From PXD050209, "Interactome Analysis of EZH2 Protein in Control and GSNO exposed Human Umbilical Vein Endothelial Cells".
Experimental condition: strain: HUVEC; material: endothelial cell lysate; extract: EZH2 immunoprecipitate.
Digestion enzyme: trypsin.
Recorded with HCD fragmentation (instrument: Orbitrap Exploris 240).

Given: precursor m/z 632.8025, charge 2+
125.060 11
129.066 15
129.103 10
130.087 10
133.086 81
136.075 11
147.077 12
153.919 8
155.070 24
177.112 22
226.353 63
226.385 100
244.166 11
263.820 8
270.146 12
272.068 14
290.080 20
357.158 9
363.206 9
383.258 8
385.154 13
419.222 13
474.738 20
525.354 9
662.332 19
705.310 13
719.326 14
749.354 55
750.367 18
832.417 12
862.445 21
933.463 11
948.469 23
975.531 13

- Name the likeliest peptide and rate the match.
  EC[Carbamidomethyl]LISGWGNTK, secure

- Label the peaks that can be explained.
  - y4+, 419.22
- y6+, 662.33
- y7+, 749.35
- y8+, 862.45
- y9+, 975.53
- b2+, 290.08
- y1-H2O+, 129.10
- y1-NH3+, 130.09
- b2-H2O+, 272.07
- b3-H2O+, 385.15